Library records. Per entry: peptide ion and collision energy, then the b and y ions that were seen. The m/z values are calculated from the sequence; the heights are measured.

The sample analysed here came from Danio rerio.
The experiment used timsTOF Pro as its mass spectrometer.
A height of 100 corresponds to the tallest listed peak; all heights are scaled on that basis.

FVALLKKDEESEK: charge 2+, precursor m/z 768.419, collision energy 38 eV
247.144  82 [b2]
318.181  96 [b3]
363.187  70 [y3]
431.265  100 [b4]
492.230  66 [y4]
544.349  64 [b5]
621.273  81 [y5]
672.444  36 [b6]
736.300  13 [y6]
800.539  63 [b7]
864.395  31 [y7]
915.566  46 [b8]
992.490  60 [y8]
1105.573  49 [y9]
1173.651  55 [b10]
1218.658  57 [y10]
1289.695  43 [y11]
1389.726  42 [b12]

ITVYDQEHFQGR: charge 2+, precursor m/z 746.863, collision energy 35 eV
215.139  27 [b2]
232.140  46 [y2]
314.207  10 [b3]
360.199  16 [y3]
477.271  22 [b4]
507.267  31 [y4]
592.298  20 [b5]
644.326  97 [y5]
720.356  18 [b6]
773.369  100 [y6]
849.399  23 [b7]
901.427  51 [y7]
986.458  26 [b8]
1016.454  74 [y8]
1133.526  17 [b9]
1179.518  57 [y9]
1261.585  11 [b10]
1278.586  18 [y10]
1318.606  17 [b11]

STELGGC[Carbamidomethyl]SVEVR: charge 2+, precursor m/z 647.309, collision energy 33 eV
274.187  26 [y2]
318.130  31 [b3]
403.230  49 [y3]
431.214  26 [b4]
488.235  14 [b5]
502.298  36 [y4]
545.257  5 [b6]
589.330  38 [y5]
705.287  22 [b7]
749.361  27 [y6]
806.383  21 [y7]
863.404  100 [y8]
891.388  25 [b9]
976.488  30 [y9]
1105.531  25 [y10]

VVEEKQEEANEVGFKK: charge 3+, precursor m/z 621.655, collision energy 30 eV
275.208  40 [y2]
421.716  78 [b7^2+]
422.276  16 [y3]
446.748  51 [y8^2+]
479.298  63 [y4]
521.756  79 [b9^2+]
578.366  96 [y5]
585.324  43 [b5]
703.867  72 [y12^2+]
707.409  46 [y6]
713.383  13 [b6]
821.452  100 [y7]
832.910  85 [y14^2+]
842.425  13 [b7]
882.444  60 [y15^2+]
892.489  72 [y8]
971.468  56 [b8]
1021.531  18 [y9]
1150.574  57 [y10]
1285.591  35 [b11]

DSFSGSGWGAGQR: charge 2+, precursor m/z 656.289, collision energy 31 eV
203.066  5 [b2]
350.135  45 [b3]
360.199  76 [y3]
431.236  32 [y4]
437.167  11 [b4]
488.258  79 [y5]
494.188  20 [b5]
581.220  21 [b6]
638.242  13 [b7]
674.337  45 [y6]
731.358  100 [y7]
818.390  34 [y8]
824.321  21 [b8]
875.412  94 [y9]
881.342  5 [b9]
952.380  12 [b10]
962.444  62 [y10]
1109.512  9 [y11]
1137.460  15 [b12]

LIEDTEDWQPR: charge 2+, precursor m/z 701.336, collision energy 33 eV
227.175  20 [b2]
272.172  59 [y2]
356.218  79 [b3]
400.230  89 [y3]
471.245  55 [b4]
572.293  19 [b5]
586.310  100 [y4]
701.335  53 [b6]
701.337  71 [y5]
816.362  43 [b7]
830.379  74 [y6]
931.427  41 [y7]
1002.441  9 [b8]
1046.454  53 [y8]
1175.496  49 [y9]

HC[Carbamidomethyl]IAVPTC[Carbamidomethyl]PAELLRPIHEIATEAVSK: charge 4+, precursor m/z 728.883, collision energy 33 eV
234.145  28 [y2]
298.097  54 [b2]
333.213  39 [y3]
404.250  37 [y4]
411.181  33 [b3]
482.218  50 [b4]
518.739  42 [b9^2+]
533.293  41 [y5]
542.785  42 [y10^2+]
581.286  100 [b5]
634.341  42 [y6]
678.339  17 [b6]
705.378  50 [y7]
779.387  56 [b7]
782.446  19 [y14^2+]
818.462  35 [y8]
903.510  40 [y16^2+]
914.982  19 [b16^2+]
939.028  38 [y17^2+]
939.418  20 [b8]
947.504  8 [y9]
987.555  29 [y18^2+]
1048.032  21 [b18^2+]
1067.570  40 [y19^2+]
1166.620  47 [y21^2+]

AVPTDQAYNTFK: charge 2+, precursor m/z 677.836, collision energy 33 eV
294.181  64 [y2]
395.229  50 [y3]
509.272  100 [y4]
672.335  50 [y5]
683.336  33 [b7]
743.372  21 [y6]
871.431  31 [y7]
986.458  96 [y8]
1087.505  49 [y9]
1184.558  41 [y10]

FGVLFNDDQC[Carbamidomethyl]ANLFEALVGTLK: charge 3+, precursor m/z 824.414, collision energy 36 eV
260.197  44 [y2]
304.166  78 [b3]
417.250  48 [b4]
418.266  70 [y4]
517.334  52 [y5]
564.318  92 [b5]
630.419  88 [y6]
678.361  88 [b6]
701.456  44 [y7]
718.384  94 [y13^2+]
830.498  62 [y8]
908.415  22 [b8]
977.567  100 [y9]
1381.584  18 [b12]

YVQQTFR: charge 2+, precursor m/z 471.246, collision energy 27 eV
263.139  19 [b2]
322.187  9 [y2]
391.198  4 [b3]
423.235  58 [y3]
519.256  7 [b4]
551.294  50 [y4]
620.304  15 [b5]
679.352  100 [y5]
778.421  26 [y6]

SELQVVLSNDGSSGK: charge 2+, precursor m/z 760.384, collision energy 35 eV
204.134  68 [y2]
217.082  18 [b2]
291.166  22 [y3]
330.166  48 [b3]
378.198  40 [y4]
435.220  42 [y5]
458.225  75 [b4]
550.247  46 [y6]
557.293  100 [b5]
656.361  35 [b6]
664.290  39 [y7]
751.322  85 [y8]
769.445  60 [b7]
856.477  30 [b8]
864.406  44 [y9]
963.474  34 [y10]
1062.543  35 [y11]
1190.601  43 [y12]

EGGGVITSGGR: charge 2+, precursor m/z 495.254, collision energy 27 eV
289.162  24 [y3]
301.114  48 [b4]
376.194  46 [y4]
477.242  38 [y5]
590.326  100 [y6]
689.394  25 [y7]
746.416  31 [y8]
803.437  7 [y9]
860.458  32 [y10]

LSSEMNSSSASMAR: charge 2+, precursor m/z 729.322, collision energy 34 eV
246.156  78 [y2]
288.155  54 [b3]
417.198  75 [b4]
464.229  65 [y4]
535.266  92 [y5]
548.238  18 [b5]
622.298  100 [y6]
662.281  31 [b6]
709.330  92 [y7]
796.362  40 [y8]
910.405  91 [y9]
994.415  51 [b10]
1041.445  57 [y10]
1170.488  29 [y11]